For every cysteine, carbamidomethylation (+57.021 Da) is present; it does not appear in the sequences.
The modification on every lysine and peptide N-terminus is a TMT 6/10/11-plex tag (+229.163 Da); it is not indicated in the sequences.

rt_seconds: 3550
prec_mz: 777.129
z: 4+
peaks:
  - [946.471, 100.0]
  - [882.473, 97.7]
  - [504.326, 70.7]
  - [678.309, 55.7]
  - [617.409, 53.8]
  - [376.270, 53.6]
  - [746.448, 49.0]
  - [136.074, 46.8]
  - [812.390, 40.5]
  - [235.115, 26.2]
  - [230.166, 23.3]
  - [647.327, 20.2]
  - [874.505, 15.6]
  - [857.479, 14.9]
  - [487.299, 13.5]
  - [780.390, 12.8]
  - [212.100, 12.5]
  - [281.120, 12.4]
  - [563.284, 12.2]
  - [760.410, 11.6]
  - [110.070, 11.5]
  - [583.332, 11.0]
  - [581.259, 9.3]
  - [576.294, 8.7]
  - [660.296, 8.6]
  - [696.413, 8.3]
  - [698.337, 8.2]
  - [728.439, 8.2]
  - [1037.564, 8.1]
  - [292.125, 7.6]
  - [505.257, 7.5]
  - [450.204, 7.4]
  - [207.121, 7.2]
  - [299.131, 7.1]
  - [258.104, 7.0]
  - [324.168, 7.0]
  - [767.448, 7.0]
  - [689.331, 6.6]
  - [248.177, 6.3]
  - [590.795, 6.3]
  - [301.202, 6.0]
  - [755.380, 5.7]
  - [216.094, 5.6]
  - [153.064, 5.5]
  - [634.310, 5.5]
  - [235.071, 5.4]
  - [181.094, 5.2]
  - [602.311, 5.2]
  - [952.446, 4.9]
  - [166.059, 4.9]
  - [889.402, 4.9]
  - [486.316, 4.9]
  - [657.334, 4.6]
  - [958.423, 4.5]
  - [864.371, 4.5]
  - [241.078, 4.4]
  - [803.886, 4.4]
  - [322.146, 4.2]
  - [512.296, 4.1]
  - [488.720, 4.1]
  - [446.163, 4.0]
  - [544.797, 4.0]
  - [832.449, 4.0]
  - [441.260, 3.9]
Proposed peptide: AGM(ox)AAIADPHSQLDPNSM(ox)YQELQK, confident, 99%
Modified residues: oxidation on M3 and oxidation on M18
Elemental formula: C127[13C]8H215N33[15N]2O44S2
Theoretical neutral mass: 3104.5313 Da
Intensity explained: 89%
Observed mass: 3104.487 Da
Order not fixed by the main ion series: G2-M3, A7-D8, P9-H10, L13-D14, P15-M18
What each peak is:
b8 946.471
b8-CH4SO 882.473
y2 504.326
internal PHSQLD 678.309
y3 617.409
y1 376.270
y4 746.448
imm Y 136.074
b14 2+ 812.390
internal PH 235.115
cleaved tag 230.166
b5 647.327
y5 874.505
y5-NH3 857.479
y2-NH3 487.299
internal PN 212.100
internal PNS-H2O 281.120
internal PHSQL 563.284
b6 760.410
imm H 110.070
b5-CH4SO 583.332
b4 576.294
b6-CH4SO 696.413
b12 2+ 698.337
y4-H2O 728.439
y6 1037.564
internal YQ 292.125
b3 505.257
internal PHSQ 450.204
internal PH-CO 207.121
internal PNS 299.131
internal QE 258.104
b7-CH4SO 767.448
b12-H2O 2+ 689.331
b10 2+ 590.795
b1 301.202
internal SQ 216.094
b11 2+ 634.310
internal SM(ox) 235.071
b17-H2O 2+ 952.446
y2-H2O 486.316
internal PHS 322.146
b4-CH4SO 512.296
internal PNSM(ox) 446.163
b3-CH4SO 441.260

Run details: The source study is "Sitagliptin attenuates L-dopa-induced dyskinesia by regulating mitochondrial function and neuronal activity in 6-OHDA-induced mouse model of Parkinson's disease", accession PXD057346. This one is from Mus musculus. Digestion was done with trypsin. Acquired on Orbitrap Exploris 240 with HCD.